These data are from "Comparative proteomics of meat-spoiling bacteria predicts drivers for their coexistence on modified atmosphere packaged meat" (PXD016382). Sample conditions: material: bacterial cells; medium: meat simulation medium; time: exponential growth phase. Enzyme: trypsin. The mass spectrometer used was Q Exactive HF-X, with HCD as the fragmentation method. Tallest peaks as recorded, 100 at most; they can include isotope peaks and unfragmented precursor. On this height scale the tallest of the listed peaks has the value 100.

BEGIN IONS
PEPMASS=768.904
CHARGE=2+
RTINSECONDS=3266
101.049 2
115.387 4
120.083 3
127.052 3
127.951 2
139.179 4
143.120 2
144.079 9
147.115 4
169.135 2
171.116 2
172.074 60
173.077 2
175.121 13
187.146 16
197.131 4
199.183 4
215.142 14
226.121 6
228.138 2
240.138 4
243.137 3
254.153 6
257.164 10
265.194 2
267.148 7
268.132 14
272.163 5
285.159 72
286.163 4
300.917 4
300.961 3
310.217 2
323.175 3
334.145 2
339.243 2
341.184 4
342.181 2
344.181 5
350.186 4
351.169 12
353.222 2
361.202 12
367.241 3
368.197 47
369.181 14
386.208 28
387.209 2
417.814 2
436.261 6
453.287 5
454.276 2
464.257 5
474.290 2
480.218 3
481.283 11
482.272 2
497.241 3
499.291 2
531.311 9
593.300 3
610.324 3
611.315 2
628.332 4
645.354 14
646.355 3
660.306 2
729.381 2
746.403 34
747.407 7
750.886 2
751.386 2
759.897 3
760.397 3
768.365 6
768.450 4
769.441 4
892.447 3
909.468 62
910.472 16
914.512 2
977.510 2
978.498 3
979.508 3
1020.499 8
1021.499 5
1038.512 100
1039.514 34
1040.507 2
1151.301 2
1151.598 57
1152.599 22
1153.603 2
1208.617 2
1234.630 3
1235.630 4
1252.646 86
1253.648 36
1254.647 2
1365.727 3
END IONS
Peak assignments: 175.121 (y1 +R) | 361.202 (y2 +W) | 474.290 (y3 +L) | 531.311 (y4 +G) | 645.354 (y5 +N) | 746.403 (y6 +T) | 909.468 (y7 +Y) | 1038.512 (y8 +E) | 1151.598 (y9 +I) | 1252.646 (y10 +T) | 1365.727 (y11 +L) | 172.074 (b2 +NG) | 285.159 (b3 +L) | 386.208 (b4 +T) | 499.291 (b5 +I) | 628.332 (b6 +E) | 892.447 (b8 +YT) | 729.381 (y6-NH3) | 1020.499 (y8-H2O) | 1234.630 (y10-H2O) | 1235.630 (y10-NH3) | 267.148 (b3-H2O) | 268.132 (b3-NH3) | 368.197 (b4-H2O) | 369.181 (b4-NH3) | 481.283 (b5-H2O) | 482.272 (b5-NH3) | 610.324 (b6-H2O) | 611.315 (b6-NH3) | 144.079 (a2) | 257.164 (a3) | 759.897 (p-H2O^2) | 760.397 (p-NH3^2) | 143.120 (int GL-CO) | 171.116 (int GL) | 187.146 (int LT-CO) | 197.131 (int LT-H2O) | 215.142 (int LT) | 243.137 (int IE) | 254.153 (int GLT-H2O) | 272.163 (int GLT) | 173.077 (b2 M+1) | 286.163 (b3 M+1) | 387.209 (b4 M+1) | 646.355 (y5 M+1) | 747.407 (y6 M+1) | 910.472 (y7 M+1) | 1021.499 (y8-H2O M+1) | 1039.514 (y8 M+1) | 1152.599 (y9 M+1) | 1153.603 (y9 M+2) | 1253.648 (y10 M+1) | 1254.647 (y10 M+2)
What it could be:
1. NGLTIEYTNGLWR, 99%
Modifications: none | Chemical formula: C69H105N19O21 | Theoretical neutral mass: 1535.7732 Da | Intensity explained: 85% | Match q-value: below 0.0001 | Residues whose order the peaks leave open: N1-G2